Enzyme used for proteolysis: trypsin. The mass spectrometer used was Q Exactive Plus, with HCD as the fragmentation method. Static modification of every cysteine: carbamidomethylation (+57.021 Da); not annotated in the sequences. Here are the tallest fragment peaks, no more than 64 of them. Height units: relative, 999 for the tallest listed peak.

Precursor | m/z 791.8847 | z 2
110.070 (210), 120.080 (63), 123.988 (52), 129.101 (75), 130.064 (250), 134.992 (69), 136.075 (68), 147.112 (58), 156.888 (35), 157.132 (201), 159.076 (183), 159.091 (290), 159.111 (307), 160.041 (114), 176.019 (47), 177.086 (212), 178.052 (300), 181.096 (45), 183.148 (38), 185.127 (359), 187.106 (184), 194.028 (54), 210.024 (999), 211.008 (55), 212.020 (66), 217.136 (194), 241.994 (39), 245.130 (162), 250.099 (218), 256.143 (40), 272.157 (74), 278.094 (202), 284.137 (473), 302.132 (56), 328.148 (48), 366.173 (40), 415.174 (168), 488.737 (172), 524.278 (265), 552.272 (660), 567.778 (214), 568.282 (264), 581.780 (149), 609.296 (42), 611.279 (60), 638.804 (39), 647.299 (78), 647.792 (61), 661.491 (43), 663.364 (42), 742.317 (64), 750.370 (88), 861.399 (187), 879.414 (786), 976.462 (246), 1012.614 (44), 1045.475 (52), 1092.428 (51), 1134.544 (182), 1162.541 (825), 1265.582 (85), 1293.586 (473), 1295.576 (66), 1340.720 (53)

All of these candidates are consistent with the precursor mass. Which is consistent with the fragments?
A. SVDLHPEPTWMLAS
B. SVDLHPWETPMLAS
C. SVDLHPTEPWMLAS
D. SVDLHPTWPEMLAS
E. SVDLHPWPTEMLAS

Answer: C
The matched b and y ions number 10 for A, 8 for B, 12 for C, 9 for D and 8 for E.

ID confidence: 0.99
Explained peaks:
110.07 Imm-H
157.13 internal-LA-28
159.08 y2-18
159.09 Imm-W
159.11 a2
177.09 y2
185.13 internal-LA
187.11 b2
217.14 internal-ML-28
245.13 internal-ML
256.14 internal-PW-28
272.16 y3-18
284.14 internal-PW
302.13 b3
328.15 internal-PTE
366.17 internal-DLH
415.17 internal-PWM
488.74 b9(2+)
524.28 a5
552.27 b5
581.78 b10(2+)
611.28 internal-PTEPW
647.30 b11(2+)
742.32 internal-PTEPWM
750.37 b7
861.40 b8-18
879.41 b8
976.46 b9
1134.54 a10
1162.54 b10
1265.58 a11
1293.59 b11